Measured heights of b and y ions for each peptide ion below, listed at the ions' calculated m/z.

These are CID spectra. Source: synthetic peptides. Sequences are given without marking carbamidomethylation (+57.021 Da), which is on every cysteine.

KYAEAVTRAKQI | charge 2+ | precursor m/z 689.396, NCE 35
260.160[68] y2
292.166[57] b2
363.203[80] b3
382.203[34] b7++
388.255[91] y3
443.777[23] y8++
459.293[68] y4
492.245[91] b4
543.817[148] y10++
559.819[602] b10++
563.282[125] b5
615.394[625] y5
623.849[1000] b11++
625.349[784] y11++
662.351[239] b6
716.441[386] y6
763.398[91] b7
815.510[364] y7
886.547[375] y8
919.500[114] b8
990.537[273] b9
1015.589[159] y9
1086.627[511] y10
1118.632[455] b10
1249.690[170] y11

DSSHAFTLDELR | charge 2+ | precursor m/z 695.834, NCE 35
288.203[210] y2
417.246[230] y3
427.157[200] b4
498.194[420] b5
532.273[170] y4
551.288[460] y9++
552.236[10] b10++
594.804[180] y10++
608.778[20] b11++
638.320[360] y11++
645.263[400] b6
746.404[600] y6
859.394[80] b8
893.473[1000] y7
964.510[780] y8
974.421[200] b9
1101.569[50] y9
1103.464[180] b10
1188.601[20] y10
1216.548[40] b11

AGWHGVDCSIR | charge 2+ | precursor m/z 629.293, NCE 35
288.203[50] y2
304.651[33] b6++
315.145[100] b3
375.235[117] y3
403.695[50] y7++
442.179[33] b8++
452.204[217] b4
472.224[750] y8++
485.695[50] b9++
509.226[100] b5
535.266[433] y4
542.237[83] b10++
565.264[333] y9++
593.775[250] y10++
608.294[250] b6
650.293[217] y5
723.321[267] b7
749.361[183] y6
806.383[1000] y7
883.352[33] b8
943.441[267] y8
1083.468[33] b10
1129.521[67] y9

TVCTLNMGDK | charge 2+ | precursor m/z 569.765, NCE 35
201.123[150] b2
262.140[20] y2
319.161[40] y3
361.154[60] b3
450.202[40] y4
462.202[50] b4
469.707[860] y8++
519.241[30] y9++
564.245[80] y5
677.329[70] y6
689.329[20] b6
778.376[190] y7
820.369[20] b7
877.391[20] b8
938.407[1000] y8
992.418[30] b9

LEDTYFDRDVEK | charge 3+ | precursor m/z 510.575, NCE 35
243.134[80] b2
358.161[10] b3
375.224[10] y3
454.727[10] y7++
536.259[20] y8++
586.783[80] y9++
644.296[1000] y10++
646.352[10] y5
708.818[190] y11++

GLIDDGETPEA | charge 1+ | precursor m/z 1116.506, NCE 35
316.150[20] y3
399.224[30] b4
417.198[120] y4
514.251[40] b5
571.272[50] b6
603.262[40] y6
700.315[90] b7
718.289[30] y7
801.362[1000] b8
833.316[40] y8
898.415[20] b9
946.400[40] y9
1027.458[230] b10

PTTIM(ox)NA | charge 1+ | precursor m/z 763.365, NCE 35
300.155[110] b3
351.133[710] y3
413.239[460] b4
464.217[230] y4
560.275[770] b5
565.265[470] y5
666.313[210] y6
674.318[1000] b6

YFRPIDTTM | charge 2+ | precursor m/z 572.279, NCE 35
251.106[230] y2
282.650[110] b4++
311.139[60] b2
352.154[60] y3
396.706[20] b6++
417.213[40] y7++
447.229[60] b7++
467.240[580] b3
490.747[60] y8++
497.753[1000] b8++
564.293[230] b4
677.317[630] y6
792.404[220] b6
833.419[220] y7
893.452[450] b7
980.487[10] y8
994.499[650] b8